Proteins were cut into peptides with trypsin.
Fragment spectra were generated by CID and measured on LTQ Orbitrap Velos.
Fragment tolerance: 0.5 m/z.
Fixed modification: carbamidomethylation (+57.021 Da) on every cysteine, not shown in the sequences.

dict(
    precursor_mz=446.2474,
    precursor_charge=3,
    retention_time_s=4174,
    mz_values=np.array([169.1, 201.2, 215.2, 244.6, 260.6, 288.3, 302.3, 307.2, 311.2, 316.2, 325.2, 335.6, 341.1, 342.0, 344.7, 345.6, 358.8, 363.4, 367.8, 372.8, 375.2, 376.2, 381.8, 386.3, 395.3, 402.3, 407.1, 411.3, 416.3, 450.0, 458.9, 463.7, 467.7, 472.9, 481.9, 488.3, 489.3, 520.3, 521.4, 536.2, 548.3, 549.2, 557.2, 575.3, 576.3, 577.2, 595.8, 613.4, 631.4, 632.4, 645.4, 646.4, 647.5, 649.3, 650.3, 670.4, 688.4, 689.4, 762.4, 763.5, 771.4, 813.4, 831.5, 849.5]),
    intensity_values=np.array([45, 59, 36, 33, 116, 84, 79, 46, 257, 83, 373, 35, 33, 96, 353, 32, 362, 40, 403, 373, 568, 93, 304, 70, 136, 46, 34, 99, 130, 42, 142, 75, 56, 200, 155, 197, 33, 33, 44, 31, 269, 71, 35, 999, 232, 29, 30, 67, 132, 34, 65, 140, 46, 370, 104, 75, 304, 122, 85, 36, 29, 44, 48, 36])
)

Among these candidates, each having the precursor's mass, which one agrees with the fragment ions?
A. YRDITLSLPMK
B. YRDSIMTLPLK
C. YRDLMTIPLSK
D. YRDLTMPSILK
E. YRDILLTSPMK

YRDITLSLPMK, labeled A.

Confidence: firm
Fragment annotation: y4 2+ 244.6, y5 2+ 288.3, b5-H2O 2+ 316.2, b5 2+ 325.2, y6 2+ 344.7, b6-H2O 2+ 372.8, y3 375.2, y3 13C 376.2, b6 2+ 381.8, y7 2+ 395.3, b7-H2O 2+ 416.3, b8-H2O 2+ 472.9, b8 2+ 481.9, y4 488.3, y4 13C 489.3, a4 520.3, b4 548.3, b4 13C 549.2, y5 575.3, y5 13C 576.3, b10 2+ 595.8, b5 649.3, b5 13C 650.3, y6-H2O 670.4, y6 688.4, y6 13C 689.4, b6 762.4, b6 13C 763.5, y7-H2O 771.4, b7-H2O 831.5, b7 849.5